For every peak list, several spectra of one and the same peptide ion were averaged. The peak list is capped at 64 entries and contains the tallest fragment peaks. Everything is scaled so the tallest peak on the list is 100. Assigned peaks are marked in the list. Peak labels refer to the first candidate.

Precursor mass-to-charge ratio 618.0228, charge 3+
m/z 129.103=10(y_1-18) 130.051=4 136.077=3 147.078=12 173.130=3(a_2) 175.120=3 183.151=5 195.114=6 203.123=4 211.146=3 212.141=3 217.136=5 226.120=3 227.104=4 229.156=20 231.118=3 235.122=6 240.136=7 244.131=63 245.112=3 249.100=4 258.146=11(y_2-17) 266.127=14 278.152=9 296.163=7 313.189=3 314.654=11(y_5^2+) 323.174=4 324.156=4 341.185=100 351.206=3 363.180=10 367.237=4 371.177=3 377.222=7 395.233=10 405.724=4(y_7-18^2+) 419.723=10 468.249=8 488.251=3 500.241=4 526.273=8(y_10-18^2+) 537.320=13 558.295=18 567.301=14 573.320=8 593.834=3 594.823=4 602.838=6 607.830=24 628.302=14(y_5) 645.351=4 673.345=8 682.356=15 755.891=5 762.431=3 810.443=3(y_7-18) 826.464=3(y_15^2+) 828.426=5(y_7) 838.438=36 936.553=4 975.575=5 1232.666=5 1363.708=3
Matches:
#1 LSLLLKDAGISLTDHQK | 60%

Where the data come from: Sample source (organism): Escherichia coli. Fragmentation = HCD.